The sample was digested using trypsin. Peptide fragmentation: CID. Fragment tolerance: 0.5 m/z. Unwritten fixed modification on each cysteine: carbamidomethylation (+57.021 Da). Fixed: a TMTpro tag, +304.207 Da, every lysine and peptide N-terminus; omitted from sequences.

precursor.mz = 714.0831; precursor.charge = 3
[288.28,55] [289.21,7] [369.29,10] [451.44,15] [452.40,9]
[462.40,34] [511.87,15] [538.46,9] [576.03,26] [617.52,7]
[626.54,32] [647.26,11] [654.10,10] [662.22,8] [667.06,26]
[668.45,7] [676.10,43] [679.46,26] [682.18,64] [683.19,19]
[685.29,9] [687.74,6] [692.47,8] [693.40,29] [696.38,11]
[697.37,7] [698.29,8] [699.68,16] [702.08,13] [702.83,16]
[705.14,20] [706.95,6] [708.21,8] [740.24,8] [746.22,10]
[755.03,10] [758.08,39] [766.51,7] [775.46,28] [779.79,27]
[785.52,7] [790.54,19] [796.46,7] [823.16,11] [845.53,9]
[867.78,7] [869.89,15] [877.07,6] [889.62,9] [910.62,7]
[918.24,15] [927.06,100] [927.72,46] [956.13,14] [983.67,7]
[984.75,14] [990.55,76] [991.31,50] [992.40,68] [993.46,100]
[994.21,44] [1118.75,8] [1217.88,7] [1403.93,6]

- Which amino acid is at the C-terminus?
  R, arginine.

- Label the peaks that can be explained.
  - 288.28: y(2)
- 369.29: b(1)^2+
- 462.40: b(3)^2+
- 511.87: b(4)^2+
- 576.03: b(5)^2+
- 626.54: b(6)^2+
- 667.06: b(7)-H2O^2+
- 676.10: b(7)^2+
- 693.40: y(13)-H2O^2+
- 708.21: precursor-H2O^3+
- 746.22: b(9)-H2O^2+
- 755.03: b(9)^2+
- 766.51: a(2)
- 790.54: y(7)
- 796.46: b(10)-H2O^2+
- 869.89: b(11)^2+
- 889.62: y(8)
- 918.24: b(12)-H2O^2+
- 927.06: b(12)^2+
- 983.67: b(13)^2+
- 990.55: y(9)
- 1118.75: y(10)
- 1217.88: y(11)

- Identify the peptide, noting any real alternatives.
  - KGEVQTVASTQDLR | 0.99

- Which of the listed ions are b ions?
  b1, b3, b4, b5, b6, b7, b9, b11, b12 and b13.

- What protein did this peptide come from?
  Zinc finger and BTB domain-containing protein 11 (ZBTB11, O95625), residues 321 to 334.

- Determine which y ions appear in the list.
  y2, y7, y8, y9, y10 and y11.

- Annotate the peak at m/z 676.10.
  The ion observed at m/z 676.10 is b(7)^2+. It represents the first 7 residues (KGEVQTV), charge 2+.